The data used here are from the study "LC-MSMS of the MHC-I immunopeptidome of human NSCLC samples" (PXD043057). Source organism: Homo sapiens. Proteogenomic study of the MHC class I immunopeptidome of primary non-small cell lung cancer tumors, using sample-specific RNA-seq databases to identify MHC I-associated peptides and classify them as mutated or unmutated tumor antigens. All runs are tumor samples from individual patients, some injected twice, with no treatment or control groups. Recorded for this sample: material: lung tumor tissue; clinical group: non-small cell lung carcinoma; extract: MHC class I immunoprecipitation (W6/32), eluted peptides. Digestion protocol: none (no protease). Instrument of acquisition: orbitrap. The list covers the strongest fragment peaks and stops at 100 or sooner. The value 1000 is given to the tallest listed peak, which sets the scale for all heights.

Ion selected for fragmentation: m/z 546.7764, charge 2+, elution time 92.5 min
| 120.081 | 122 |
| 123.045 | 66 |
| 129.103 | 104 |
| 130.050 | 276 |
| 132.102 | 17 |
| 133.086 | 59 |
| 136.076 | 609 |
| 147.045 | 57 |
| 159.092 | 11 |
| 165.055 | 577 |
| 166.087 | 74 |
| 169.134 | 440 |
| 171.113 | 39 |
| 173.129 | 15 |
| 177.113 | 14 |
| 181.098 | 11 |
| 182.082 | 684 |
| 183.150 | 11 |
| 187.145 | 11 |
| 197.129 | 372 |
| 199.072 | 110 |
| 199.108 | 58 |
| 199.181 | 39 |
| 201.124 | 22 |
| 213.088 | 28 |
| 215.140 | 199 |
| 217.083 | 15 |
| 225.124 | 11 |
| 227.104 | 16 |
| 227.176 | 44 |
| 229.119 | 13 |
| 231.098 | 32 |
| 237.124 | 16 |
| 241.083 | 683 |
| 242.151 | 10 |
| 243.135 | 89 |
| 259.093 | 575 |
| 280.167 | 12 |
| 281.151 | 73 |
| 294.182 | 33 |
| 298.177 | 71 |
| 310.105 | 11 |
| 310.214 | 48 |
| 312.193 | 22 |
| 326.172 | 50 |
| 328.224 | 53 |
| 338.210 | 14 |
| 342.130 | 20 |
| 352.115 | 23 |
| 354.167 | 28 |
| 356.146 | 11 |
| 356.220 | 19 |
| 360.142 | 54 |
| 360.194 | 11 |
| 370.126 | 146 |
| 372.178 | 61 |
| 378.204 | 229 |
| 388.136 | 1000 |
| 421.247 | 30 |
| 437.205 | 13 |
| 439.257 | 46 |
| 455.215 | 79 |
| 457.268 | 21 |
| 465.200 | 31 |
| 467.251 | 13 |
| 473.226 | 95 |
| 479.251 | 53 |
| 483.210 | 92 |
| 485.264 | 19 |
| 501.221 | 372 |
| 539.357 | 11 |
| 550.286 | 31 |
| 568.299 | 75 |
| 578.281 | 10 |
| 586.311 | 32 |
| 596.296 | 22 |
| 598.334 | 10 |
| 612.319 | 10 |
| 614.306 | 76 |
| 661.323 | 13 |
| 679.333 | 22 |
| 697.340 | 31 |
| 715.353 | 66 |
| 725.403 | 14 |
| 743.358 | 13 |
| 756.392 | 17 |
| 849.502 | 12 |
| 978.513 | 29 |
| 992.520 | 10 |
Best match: (ac)-SEEIITPVY (0.99)
Modified residues: acetylation on the N-terminus | Monoisotopic mass: 1091.5387 Da | Mass error: -0.4 ppm | Intensity explained: 78% | Protein's organism: Homo sapiens | Neutral mass: 1091.538 Da
Explained peaks:
388.136  b3
182.082  y1
241.083  b2-H2O
136.076  imm. Y
259.093  b2
169.134  internal PV-CO
197.129  internal PV
501.221  b4
130.050  b1
378.204  y3
215.140  internal IT
370.126  b3-H2O
473.226  a4
483.210  b4-H2O
243.135  internal EI
614.306  b5
281.151  y2
298.177  internal TPV
715.353  b6
372.178  internal EEI
199.108  internal TP
360.142  a3
479.251  y4
328.224  internal IIT
310.214  internal IIT-H2O
227.176  internal II
171.113  internal TP-CO
199.181  internal II-CO
294.182  internal ITP-H2O
231.098  a2
586.311  a5
697.340  b6-H2O
354.167  internal EEI-H2O
312.193  internal ITP
596.296  b5-H2O
457.268  internal EIIT
485.264  internal EEII
356.220  internal EII
338.210  internal EII-H2O
280.167  internal TPV-H2O
187.145  internal IT-CO
360.194  y3-H2O
181.098  internal TP-H2O
225.124  internal EI-H2O